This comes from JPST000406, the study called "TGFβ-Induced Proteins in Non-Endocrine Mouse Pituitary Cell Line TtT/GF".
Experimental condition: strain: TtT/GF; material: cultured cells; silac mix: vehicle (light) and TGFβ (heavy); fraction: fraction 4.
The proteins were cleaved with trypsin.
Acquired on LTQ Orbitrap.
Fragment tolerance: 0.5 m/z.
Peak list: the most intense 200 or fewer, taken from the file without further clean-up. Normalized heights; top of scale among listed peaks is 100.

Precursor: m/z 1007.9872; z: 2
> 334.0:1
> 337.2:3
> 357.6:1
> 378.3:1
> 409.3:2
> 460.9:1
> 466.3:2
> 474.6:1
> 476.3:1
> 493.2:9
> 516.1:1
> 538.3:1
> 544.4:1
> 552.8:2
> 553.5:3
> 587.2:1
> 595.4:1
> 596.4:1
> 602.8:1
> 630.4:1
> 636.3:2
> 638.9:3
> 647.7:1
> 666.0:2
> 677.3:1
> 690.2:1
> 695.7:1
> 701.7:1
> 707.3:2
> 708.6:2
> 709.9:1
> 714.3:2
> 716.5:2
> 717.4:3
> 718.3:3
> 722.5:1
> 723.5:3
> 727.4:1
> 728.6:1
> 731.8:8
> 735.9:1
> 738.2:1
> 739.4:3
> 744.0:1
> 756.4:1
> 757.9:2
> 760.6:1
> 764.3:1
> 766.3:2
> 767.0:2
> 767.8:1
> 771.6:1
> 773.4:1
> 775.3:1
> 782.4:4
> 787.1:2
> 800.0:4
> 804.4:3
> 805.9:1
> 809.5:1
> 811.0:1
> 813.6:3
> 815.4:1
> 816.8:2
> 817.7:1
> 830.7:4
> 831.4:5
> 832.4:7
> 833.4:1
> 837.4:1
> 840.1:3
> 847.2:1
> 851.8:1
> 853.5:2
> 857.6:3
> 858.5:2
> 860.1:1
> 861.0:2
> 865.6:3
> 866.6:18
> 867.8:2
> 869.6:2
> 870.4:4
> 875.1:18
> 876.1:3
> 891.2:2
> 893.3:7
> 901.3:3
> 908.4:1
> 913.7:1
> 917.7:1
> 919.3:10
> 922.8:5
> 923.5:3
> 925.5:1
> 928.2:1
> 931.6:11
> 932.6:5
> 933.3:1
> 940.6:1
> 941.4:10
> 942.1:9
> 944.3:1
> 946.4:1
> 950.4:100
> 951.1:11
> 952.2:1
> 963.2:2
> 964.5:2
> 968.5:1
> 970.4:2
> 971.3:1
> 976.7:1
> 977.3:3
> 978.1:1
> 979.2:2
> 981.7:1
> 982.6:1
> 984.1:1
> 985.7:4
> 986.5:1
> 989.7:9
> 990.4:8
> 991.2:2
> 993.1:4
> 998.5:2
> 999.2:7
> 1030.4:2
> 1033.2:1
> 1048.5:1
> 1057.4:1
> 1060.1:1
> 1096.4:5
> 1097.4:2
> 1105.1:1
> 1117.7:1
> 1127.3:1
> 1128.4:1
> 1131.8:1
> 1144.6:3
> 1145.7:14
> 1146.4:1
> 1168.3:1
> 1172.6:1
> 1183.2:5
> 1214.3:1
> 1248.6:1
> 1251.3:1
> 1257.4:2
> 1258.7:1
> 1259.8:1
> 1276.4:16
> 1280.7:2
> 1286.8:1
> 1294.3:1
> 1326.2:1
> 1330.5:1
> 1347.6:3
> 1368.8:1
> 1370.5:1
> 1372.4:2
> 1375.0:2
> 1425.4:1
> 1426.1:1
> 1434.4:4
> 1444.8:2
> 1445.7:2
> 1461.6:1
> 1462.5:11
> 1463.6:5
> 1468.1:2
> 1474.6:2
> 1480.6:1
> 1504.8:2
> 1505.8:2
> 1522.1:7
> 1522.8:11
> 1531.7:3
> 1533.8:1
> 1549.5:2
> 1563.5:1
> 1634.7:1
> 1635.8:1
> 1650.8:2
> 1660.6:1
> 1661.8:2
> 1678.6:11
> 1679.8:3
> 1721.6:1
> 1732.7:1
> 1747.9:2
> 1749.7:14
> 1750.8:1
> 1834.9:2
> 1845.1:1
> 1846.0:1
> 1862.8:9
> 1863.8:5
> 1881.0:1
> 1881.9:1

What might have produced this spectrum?
DNTR(+6.02)PGANSPEMWSEAIK(+6.02)
Certainty: 99%

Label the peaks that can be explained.
337.2 y3+, 466.3 y4+, 493.2 b4+, 553.5 y5+, 731.8 b13++, 739.4 y6+, 804.4 a8+, 832.4 b8+, 833.4 b8+ iso1, 866.6 b16-H2O++, 870.4 y7+, 901.3 b9-H2O+, 919.3 b9+, 941.4 y17-H2O++, 950.4 y17++, 1096.4 y9+, 1097.4 y9+ iso1, 1145.7 b11+, 1276.4 b12+, 1462.5 b13+, 1463.6 b13+ iso1, 1504.8 y14-H2O+, 1505.8 y14-H2O+ iso1, 1522.8 y14+, 1531.7 b14-H2O+, 1678.6 b15+, 1679.8 b15+ iso1, 1749.7 b16+, 1750.8 b16+ iso1, 1862.8 b17+, 1863.8 b17+ iso1

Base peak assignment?
The peak at m/z 950.4 belongs to y17++, i.e. the last 17 residues (NTRPGANSPEMWSEAIK), charge 2+.

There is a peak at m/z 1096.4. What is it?
mz=1096.4; ion=y9+; description=the last 9 residues (PEMWSEAIK), charge 1+